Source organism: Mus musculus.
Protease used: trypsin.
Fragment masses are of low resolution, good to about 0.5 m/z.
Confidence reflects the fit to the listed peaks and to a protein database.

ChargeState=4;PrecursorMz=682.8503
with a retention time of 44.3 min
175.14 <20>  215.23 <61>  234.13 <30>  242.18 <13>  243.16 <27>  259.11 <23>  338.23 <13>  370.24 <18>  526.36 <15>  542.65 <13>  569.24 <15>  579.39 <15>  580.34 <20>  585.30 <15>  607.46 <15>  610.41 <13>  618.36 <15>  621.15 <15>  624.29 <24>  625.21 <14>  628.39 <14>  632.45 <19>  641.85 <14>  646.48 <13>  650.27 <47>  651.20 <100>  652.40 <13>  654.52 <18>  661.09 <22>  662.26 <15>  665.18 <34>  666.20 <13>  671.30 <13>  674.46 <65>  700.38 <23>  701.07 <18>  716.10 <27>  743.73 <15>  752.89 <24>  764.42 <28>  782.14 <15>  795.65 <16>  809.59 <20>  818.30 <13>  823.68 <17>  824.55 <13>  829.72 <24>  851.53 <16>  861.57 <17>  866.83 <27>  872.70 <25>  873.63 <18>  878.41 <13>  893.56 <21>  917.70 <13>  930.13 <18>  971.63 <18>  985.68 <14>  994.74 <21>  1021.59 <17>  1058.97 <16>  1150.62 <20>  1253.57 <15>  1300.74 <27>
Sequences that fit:
- LEEELQQLKVGAHGSEEGAVFKDSK: 0.99
Matched intensity: 21%; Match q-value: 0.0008; From protein: Cytoskeleton-associated protein 4 (Ckap4, Q8BMK4); Location: 353-377; Protein's organism: Mus musculus; Observed mass: 2727.372 Da; Stretches of unproven order: L1-E2, E3-Q7, L8-K9, V10-H13, G14-E17, G18-V20, F21-K22
Interpreted peaks: y2 234.13, y3++ 175.14, y5 624.29, y8 851.53, y12 1253.57, y16++ 809.59, y18++ 930.13, y23+++ 829.72, b2 243.16, b24+++ 861.57, b12-H2O++ 661.09, a2 215.23